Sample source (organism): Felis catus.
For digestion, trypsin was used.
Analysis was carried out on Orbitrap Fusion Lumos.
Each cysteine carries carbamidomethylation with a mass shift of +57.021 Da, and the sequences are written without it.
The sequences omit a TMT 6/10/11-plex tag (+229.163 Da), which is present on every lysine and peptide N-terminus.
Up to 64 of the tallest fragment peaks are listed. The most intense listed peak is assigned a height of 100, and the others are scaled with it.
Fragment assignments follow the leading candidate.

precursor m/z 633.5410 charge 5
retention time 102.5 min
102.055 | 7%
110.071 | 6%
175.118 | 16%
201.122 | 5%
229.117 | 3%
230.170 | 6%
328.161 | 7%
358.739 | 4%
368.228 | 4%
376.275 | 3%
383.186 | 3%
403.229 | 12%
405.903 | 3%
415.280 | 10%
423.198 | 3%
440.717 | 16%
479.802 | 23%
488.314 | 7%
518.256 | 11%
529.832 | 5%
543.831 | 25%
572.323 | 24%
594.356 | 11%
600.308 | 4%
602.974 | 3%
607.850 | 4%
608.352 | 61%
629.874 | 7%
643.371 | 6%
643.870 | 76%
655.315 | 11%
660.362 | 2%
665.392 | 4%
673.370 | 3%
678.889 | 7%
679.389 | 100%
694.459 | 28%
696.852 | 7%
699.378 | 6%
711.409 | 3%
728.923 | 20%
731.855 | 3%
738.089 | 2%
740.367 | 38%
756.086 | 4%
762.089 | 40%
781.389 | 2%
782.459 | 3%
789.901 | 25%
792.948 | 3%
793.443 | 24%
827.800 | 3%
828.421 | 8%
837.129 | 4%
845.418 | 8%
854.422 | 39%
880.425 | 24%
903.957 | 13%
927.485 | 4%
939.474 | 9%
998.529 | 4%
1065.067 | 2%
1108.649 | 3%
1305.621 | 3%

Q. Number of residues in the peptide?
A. 23 amino acid residues.

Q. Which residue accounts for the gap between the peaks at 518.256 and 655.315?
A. The gap is 137.059, which matches histidine (H), residue mass 137.059.

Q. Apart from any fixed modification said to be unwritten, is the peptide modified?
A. No, nothing to report.

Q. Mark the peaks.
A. 175.118 = y1 +R; 403.229 = y3 +LD; 518.256 = y4 +D; 655.315 = y5 +H; 328.161 = y5²⁺; 880.425 = y7 +PQ; 440.717 = y7²⁺; 696.852 = y11²⁺; 740.367 = y12²⁺ +S; 789.901 = y13²⁺ +V; 854.422 = y14²⁺ +E; 903.957 = y15²⁺ +V; 602.974 = y15³⁺; 939.474 = y16²⁺ +A; 358.739 = b2²⁺ +KE; 415.280 = b3²⁺ +I; 479.802 = b4²⁺ +E; 543.831 = b5²⁺ +Q; 608.352 = b6²⁺ +E; 643.870 = b7²⁺ +A; 679.389 = b8²⁺ +A; 728.923 = b9²⁺ +V; 793.443 = b10²⁺ +E; 762.089 = b16³⁺; 837.129 = b18³⁺ +PQ; 383.186 = y6-H2O²⁺; 731.855 = y12-NH3²⁺; 781.389 = y13-NH3²⁺; 845.418 = y14-H2O²⁺; 201.122 = internal-VE-CO; 229.117 = internal-VE; 102.055 = imm. E; 110.071 = imm. H; 230.170 = intact tag

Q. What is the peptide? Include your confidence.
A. KEIEQEAAVEVSQLRDPQHDLDR
Conf.: almost certain, 99%

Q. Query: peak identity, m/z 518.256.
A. The ion y4 accounts for m/z 518.256: the last 4 residues (DLDR), charge 1+.

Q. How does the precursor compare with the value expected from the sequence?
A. Expected m/z 633.5408; deviation +0.4 ppm.

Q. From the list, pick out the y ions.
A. y1, y3, y4, y5, y7, y11, y12, y13, y14, y15 and y16.

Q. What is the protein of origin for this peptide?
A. Cytochrome b-c1 complex subunit Rieske, mitochondrial (UQCRFS1, A0ABI7W692), residues 182 to 204.